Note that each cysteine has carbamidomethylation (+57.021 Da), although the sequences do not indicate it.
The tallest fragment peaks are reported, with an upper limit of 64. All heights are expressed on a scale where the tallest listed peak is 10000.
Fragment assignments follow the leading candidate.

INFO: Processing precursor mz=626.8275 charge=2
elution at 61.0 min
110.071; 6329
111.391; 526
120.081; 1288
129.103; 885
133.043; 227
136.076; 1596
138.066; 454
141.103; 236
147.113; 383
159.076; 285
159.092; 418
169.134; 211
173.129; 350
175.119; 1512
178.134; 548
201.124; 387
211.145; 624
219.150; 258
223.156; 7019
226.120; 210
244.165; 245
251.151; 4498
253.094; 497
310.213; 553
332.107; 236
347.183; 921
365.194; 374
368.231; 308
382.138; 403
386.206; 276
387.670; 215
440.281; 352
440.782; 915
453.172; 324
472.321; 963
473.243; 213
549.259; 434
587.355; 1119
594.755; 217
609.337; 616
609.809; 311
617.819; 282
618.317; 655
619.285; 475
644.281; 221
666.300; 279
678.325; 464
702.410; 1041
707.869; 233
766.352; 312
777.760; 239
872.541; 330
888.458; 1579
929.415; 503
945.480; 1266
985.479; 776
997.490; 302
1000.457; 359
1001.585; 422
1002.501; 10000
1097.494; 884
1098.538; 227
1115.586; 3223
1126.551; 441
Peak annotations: immonium H 110.071; immonium W 159.092; y1 175.119; a2 223.156; b2 251.151; b3-H2O 347.183; b3 365.194; y4 472.321; y5 587.355; precursor-H2O++ 617.819; precursor-NH3++ 618.317; b5 666.300; y7 888.458; y8-NH3 985.479; y8 1002.501; y9 1115.586
Ranking:
1) HINWDDLLAR 0.99
Modifications: none
Monoisotopic mass: 1251.6360 Da
Precursor error: +3.5 ppm
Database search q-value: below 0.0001

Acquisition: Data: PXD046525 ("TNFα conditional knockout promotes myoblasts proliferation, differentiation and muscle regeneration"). The biological source of the sample is Mus musculus. Sample details: material: primary myoblasts; genotype: floxed control (Tnf flox); time: 2 days differentiation; extract: cytoplasmic protein fraction. Peptides were generated by digestion with trypsin. Instrument: Orbitrap Exploris 480; fragmentation: HCD.